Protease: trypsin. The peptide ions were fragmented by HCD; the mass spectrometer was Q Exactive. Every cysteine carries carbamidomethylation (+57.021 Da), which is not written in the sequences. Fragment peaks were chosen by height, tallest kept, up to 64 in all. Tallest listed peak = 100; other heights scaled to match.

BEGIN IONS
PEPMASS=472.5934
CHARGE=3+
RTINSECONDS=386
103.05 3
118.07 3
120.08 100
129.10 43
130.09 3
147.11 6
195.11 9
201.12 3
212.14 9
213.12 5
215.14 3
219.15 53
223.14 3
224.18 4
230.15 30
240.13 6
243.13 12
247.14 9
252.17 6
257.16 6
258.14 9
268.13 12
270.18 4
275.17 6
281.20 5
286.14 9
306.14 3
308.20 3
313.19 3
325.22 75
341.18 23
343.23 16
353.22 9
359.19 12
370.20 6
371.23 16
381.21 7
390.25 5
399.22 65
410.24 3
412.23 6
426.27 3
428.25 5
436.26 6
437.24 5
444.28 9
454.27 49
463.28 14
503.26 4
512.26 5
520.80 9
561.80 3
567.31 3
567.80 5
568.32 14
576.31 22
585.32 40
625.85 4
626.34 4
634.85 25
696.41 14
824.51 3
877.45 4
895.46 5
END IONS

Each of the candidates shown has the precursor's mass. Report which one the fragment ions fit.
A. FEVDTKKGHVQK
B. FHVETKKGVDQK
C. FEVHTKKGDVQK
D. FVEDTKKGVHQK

Candidate D. Matched b and y ions by option: 8 for A, 3 for B, 4 for C and 11 for D.

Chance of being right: 99%
Peak assignments: 147.11 y1+; 275.17 y2+; 412.23 y3+; 568.32 y5+; 696.41 y6+; 824.51 y7+; 463.28 y8++; 520.80 y9++; 585.32 y10++; 634.85 y11++; 247.14 b2+; 129.10 y1-H2O+; 130.09 y1-NH3+; 257.16 y2-H2O+; 258.14 y2-NH3+; 576.31 y10-H2O++; 625.85 y11-H2O++; 626.34 y11-NH3++; 219.15 a2+; 120.08 F immonium